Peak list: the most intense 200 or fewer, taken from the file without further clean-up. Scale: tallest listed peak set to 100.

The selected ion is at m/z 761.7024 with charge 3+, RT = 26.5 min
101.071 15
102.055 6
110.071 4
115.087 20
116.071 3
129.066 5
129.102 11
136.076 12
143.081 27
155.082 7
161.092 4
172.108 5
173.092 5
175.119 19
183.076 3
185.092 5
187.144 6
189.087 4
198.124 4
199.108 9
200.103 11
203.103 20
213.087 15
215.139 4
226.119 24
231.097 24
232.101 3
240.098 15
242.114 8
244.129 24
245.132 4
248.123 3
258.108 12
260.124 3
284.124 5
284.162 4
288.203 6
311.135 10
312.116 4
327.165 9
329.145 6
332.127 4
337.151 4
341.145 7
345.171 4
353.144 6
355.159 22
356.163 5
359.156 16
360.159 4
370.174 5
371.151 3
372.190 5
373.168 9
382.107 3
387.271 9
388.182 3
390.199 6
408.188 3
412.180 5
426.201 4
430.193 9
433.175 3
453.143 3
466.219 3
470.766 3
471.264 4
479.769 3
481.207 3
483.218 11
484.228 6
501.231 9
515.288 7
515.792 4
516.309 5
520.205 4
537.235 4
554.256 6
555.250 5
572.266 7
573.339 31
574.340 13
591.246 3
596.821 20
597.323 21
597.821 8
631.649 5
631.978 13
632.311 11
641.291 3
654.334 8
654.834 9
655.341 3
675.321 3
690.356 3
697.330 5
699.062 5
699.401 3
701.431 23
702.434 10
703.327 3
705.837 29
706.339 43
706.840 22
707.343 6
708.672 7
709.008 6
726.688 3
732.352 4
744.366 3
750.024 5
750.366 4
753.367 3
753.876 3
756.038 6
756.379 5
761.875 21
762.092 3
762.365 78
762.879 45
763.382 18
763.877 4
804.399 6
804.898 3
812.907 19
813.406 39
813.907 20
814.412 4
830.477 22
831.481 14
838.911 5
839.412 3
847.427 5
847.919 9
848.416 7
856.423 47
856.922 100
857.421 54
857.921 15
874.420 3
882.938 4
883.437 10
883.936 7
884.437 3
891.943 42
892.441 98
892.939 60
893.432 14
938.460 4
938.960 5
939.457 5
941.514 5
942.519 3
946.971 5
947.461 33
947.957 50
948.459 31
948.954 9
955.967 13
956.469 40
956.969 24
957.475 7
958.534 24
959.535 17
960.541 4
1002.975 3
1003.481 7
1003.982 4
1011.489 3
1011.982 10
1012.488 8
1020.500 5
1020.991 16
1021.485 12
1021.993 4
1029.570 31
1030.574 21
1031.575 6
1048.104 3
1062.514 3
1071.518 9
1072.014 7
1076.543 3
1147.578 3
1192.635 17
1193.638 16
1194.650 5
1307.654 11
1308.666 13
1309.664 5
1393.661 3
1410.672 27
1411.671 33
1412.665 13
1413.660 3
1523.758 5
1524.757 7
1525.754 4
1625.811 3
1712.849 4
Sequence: AATEQASTICDYAQEKGEVIR (0.99)
Modified residues: none | Molecular formula: C95H155N27O36S | Monoisotopic mass: 2282.0849 Da | Precursor mass error: +0.2 ppm | Share of listed intensity explained: 56% | Cleavages seen: 19 of 20 | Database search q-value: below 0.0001 | From protein: DUF883 domain-containing protein (Amuc_0162, B2ULW2) | Protein positions: 49-69 | Species: Akkermansia muciniphila | Observed mass: 2282.085 Da | Order taken from the database: none
Peak assignments: [(101.071, "Q immonium"), (102.055, "E immonium"), (115.087, "a2"), (136.076, "Y immonium"), (143.081, "b2"), (155.082, "int AT-18"), (161.092, "int ST-28"), (172.108, "int QA-28"), (173.092, "int AT"), (175.119, "y1"), (187.144, "int TI-28"), (189.087, "int ST"), (200.103, "int QA"), (203.103, "int TE-28"), (213.087, "int TE-18"), (215.139, "int TI"), (226.119, "b3-18"), (231.097, "int TE"), (232.101, "int TE M+1"), (240.098, "int EQ-18"), (242.114, "int AST-18"), (244.129, "b3"), (245.132, "b3 M+1"), (258.108, "int EQ"), (260.124, "int AST"), (288.203, "y2"), (311.135, "int EQA-18"), (329.145, "int EQA"), (332.127, "int ICD"), (341.145, "int TEQ-18"), (355.159, "b4-18"), (356.163, "b4-18 M+1"), (359.156, "int TEQ"), (360.159, "int TEQ M+1"), (373.168, "b4"), (382.107, "int CDY"), (387.271, "y3"), (388.182, "int QAST"), (430.193, "int ATEQ"), (433.175, "int TICD"), (453.143, "int CDYA"), (470.766, "y8-18^2"), (479.769, "y8^2"), (483.218, "b5-18"), (501.231, "b5"), (515.288, "y9^2"), (515.792, "y9^2 M+1"), (516.309, "y4"), (554.256, "b6-18"), (572.266, "b6"), (573.339, "y5"), (574.340, "y5 M+1"), (596.821, "y10^2"), (597.323, "y10^2 M+1"), (597.821, "y10^2 M+2"), (641.291, "b7-18"), (654.334, "y11^2"), (654.834, "y11^2 M+1"), (655.341, "y11^2 M+2"), (697.330, "y12-17^2"), (701.431, "y6"), (702.434, "y6 M+1"), (705.837, "y12^2"), (706.339, "y12^2 M+1"), (706.840, "y12^2 M+2"), (707.343, "y12^2 M+3"), (804.399, "y14-17^2"), (804.898, "y14-17^2 M+1"), (812.907, "y14^2"), (830.477, "y7"), (831.481, "y7 M+1"), (856.423, "y15^2"), (882.938, "y16-18^2"), (891.943, "y16^2"), (941.514, "y8-17"), (942.519, "y8-17 M+1"), (946.971, "y17-18^2"), (947.461, "y17-17^2"), (947.957, "y17-17^2 M+1"), (948.459, "y17-17^2 M+2"), (948.954, "y17-17^2 M+3"), (955.967, "y17^2"), (958.534, "y8"), (959.535, "y8 M+1"), (960.541, "y8 M+2"), (1011.489, "y18-18^2"), (1011.982, "y18-17^2"), (1012.488, "y18-17^2 M+1"), (1020.500, "y18^2"), (1029.570, "y9"), (1030.574, "y9 M+1"), (1031.575, "y9 M+2"), (1192.635, "y10"), (1193.638, "y10 M+1"), (1194.650, "y10 M+2"), (1307.654, "y11"), (1308.666, "y11 M+1"), (1309.664, "y11 M+2"), (1410.672, "y12"), (1411.671, "y12 M+1"), (1412.665, "y12 M+2"), (1413.660, "y12 M+3"), (1523.758, "y13"), (1524.757, "y13 M+1"), (1525.754, "y13 M+2")]

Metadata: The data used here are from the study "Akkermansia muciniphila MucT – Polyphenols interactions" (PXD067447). This sample is of Akkermansia muciniphila ATCC BAA-835 origin. Conditions of this sample: strain: MucT (ATCC BAA-835); material: cells; medium: basal medium; treatment: vehicle control; time: 21 h. The proteins underwent trypsin digestion. The peptide ions were fragmented by HCD; the mass spectrometer was Orbitrap Exploris 480.